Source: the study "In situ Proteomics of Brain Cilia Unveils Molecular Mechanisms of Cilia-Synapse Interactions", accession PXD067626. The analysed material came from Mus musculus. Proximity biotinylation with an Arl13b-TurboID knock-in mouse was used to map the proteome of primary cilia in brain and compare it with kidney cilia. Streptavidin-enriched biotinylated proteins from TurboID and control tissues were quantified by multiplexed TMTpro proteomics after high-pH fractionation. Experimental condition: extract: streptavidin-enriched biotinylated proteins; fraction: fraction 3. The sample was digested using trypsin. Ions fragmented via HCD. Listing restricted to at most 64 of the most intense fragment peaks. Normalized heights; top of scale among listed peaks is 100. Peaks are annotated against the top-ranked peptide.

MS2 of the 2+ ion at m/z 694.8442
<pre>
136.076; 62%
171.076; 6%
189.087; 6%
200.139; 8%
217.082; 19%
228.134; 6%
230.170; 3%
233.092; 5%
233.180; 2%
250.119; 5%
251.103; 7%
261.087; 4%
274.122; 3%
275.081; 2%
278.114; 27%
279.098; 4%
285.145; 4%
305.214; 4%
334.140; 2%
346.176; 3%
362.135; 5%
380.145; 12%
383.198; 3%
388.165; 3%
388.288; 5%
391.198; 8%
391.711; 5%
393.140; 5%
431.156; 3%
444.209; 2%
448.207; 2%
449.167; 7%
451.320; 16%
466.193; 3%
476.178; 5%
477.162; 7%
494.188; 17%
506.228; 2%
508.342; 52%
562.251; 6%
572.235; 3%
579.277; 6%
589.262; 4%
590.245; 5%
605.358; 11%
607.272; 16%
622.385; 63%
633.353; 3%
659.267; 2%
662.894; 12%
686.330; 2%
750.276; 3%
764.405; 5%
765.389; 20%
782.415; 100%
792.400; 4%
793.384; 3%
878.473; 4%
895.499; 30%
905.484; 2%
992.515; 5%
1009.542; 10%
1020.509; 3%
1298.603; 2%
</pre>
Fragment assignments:
  136.08 imm. Y
  189.09 a2
  200.14 internal NL-CO
  217.08 b2
  228.13 internal NL
  250.12 internal YN-CO
  251.10 internal DY-CO
  274.12 internal LC[+57.0215]
  275.08 internal C[+57.0215]N
  278.11 internal YN
  279.10 internal DY
  305.21 tag ion
  362.14 b3-H2O
  380.15 b3
  383.20 y4-NH3++
  388.17 internal NLC[+57.0215]
  391.20 internal YNL
  391.71 y4++
  393.14 internal DYN
  451.32 y1
  466.19 a4
  476.18 b4-H2O
  477.16 b4-NH3
  494.19 b4
  506.23 internal DYNL
  508.34 y2
  579.28 a5
  589.26 b5-H2O
  590.25 b5-NH3
  605.36 y3-NH3
  607.27 b5
  622.39 y3
  686.33 precursor-NH3++
  750.28 b6-NH3
  764.41 y4-H2O
  765.39 y4-NH3
  782.42 y4
  878.47 y5-NH3
  895.50 y5
  992.52 y6-NH3
  1009.54 y6
Top candidate: TDYNLC[+57.0215]NGK[+304.2071]
Confidence in the match: 0.99
Matched intensity: 87%; Backbone bonds with an ion: 7 of 8